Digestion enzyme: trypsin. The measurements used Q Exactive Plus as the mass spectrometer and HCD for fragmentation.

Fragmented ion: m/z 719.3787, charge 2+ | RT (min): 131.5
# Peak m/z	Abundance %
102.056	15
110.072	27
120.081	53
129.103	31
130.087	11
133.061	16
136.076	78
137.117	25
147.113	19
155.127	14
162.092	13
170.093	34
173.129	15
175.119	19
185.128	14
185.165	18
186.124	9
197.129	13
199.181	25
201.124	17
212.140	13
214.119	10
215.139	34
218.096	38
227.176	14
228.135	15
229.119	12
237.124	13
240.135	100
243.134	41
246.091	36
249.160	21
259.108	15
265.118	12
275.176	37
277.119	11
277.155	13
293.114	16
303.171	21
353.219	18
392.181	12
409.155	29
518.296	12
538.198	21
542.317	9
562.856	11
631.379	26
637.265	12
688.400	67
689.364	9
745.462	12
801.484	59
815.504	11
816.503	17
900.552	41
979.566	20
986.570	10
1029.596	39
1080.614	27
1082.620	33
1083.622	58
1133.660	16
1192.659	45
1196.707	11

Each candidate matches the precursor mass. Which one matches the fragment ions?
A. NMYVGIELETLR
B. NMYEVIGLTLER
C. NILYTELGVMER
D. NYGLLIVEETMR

B
Matched b and y ion counts: 7 for A, 12 for B, 2 for C and 1 for D.

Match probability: 99%
Fragment matches:
102.06 → imm E
136.08 → imm Y
175.12 → y1
218.10 → a2
246.09 → b2
392.18 → int. YEV
409.16 → b3
518.30 → y4
538.20 → b4
631.38 → y5
637.27 → b5
688.40 → y6
801.48 → y7
900.55 → y8
1029.60 → y9
1192.66 → y10